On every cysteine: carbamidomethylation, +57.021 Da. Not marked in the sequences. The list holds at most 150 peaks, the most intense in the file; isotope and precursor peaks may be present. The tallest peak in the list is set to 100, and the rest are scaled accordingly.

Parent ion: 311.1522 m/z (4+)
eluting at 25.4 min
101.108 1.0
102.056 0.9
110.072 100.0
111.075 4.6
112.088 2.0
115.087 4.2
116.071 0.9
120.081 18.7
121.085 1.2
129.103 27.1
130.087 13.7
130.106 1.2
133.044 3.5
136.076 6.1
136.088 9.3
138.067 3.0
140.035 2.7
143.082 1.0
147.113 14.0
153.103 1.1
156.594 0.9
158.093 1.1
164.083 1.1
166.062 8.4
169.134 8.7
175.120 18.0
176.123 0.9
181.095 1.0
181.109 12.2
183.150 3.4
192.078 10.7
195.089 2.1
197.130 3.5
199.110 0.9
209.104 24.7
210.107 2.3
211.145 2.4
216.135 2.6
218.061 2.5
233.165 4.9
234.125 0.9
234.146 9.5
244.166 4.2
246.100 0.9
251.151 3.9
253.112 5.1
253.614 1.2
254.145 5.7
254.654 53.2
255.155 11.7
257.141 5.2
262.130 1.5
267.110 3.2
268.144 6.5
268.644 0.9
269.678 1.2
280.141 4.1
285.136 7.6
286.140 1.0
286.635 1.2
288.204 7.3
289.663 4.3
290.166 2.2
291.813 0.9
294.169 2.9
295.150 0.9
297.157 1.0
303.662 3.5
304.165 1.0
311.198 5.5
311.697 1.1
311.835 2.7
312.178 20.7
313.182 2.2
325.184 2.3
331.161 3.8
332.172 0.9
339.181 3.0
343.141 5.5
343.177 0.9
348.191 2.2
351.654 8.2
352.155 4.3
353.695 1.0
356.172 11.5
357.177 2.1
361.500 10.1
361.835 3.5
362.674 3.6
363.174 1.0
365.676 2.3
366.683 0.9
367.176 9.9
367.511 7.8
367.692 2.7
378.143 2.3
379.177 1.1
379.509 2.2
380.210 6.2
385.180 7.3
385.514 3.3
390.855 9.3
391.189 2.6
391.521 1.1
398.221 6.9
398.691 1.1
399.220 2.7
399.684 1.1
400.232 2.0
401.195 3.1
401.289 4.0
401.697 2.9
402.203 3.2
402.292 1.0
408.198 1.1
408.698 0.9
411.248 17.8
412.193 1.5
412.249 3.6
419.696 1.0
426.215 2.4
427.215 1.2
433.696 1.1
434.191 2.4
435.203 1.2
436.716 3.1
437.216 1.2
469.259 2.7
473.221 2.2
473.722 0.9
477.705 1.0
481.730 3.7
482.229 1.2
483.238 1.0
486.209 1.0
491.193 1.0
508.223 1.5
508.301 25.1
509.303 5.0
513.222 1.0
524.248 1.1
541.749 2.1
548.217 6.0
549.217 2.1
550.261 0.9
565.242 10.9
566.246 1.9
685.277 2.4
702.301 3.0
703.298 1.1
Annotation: y1 +K (147.113), y2 +S (234.146), y3 +N (348.191), y4 +C (508.223), y5 +G (565.242), y6 +H (702.301), y6^2 (351.654), y7^2 +L (408.198), y8^2 +F (481.730), y9^2 +H (550.261), y9^3 (367.176), y10^3 +A (390.855), b2 +AA (143.082), b3 +H (280.141), b6^2 +FLH (339.181), b7^2 +G (367.692), y1-18 (129.103), y1-17 (130.087), y2-18 (216.135), y3-17 (331.161), y4-17 (491.193), y4-17^2 (246.100), y5-17 (548.217), y6-17 (685.277), y6-17^2 (343.141), y7-17^2 (399.684), y8-17^2 (473.221), y9-17^2 (541.749), b3-18 (262.130), a2 (115.087), AHF internal (356.172), HFL internal (398.221), AHFL internal (469.259), imm(K) (101.108), imm(H) (110.072), imm(F) (120.081), imm(C(cam)) (133.044), imm(H) 13C (111.075), imm(F) 13C (121.085), y1-18 13C (130.106), y6^2 13C (352.155), AHF internal 13C (357.177), y9^3 13C (367.511), y10^3 13C (391.189), y10^3 13C2 (391.521), y7^2 13C (408.698), y8-17^2 13C (473.722), y8^2 13C (482.229), y5-17 13C (549.217), y5 13C (566.246), y6 13C (703.298)
Top candidate: AAHFLHGCNSK [99%]
Molecular formula: C53H80N18O15S; Error: +2.1 ppm; Bonds covered: 10 of 10; Order taken from the database: none

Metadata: In terms of species, the sample is from Homo sapiens. The sample: material: cells; extract: HLA class I bound peptides (immunoprecipitation); fraction: SCX fraction 3. Peptides were fragmented with HCD.